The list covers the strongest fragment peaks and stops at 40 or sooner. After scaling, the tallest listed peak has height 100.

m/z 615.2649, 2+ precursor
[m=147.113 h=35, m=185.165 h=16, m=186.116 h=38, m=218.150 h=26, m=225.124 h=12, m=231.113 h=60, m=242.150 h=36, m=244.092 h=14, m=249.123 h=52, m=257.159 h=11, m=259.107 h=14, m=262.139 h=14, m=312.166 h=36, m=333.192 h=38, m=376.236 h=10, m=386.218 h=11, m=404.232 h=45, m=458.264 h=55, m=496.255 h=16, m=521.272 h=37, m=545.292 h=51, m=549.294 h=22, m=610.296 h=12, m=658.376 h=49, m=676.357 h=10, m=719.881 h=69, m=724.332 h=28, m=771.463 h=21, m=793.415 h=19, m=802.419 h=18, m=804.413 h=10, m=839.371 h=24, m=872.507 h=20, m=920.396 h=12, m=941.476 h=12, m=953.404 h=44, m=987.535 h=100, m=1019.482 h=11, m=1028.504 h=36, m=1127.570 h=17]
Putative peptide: EFNDNNYWK, 99%
Modified residues: none
Calculated mass: 1228.5149 Da
Precursor error: +0.3 ppm
Intensity explained: 23%
Precursor neutral mass: 1228.515 Da
Interpreted peaks: y1 (147.11), a2 (249.12), b2-H2O (259.11), y2 (333.19), y3 (496.26), y4 (610.30), y5 (724.33), y6 (839.37), y7 (953.40)

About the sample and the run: The sample was prepared from Arabidopsis thaliana. The sample: strain: PSB-D; material: cell suspension culture. For digestion, trypsin was used. Instrument used: Q Exactive.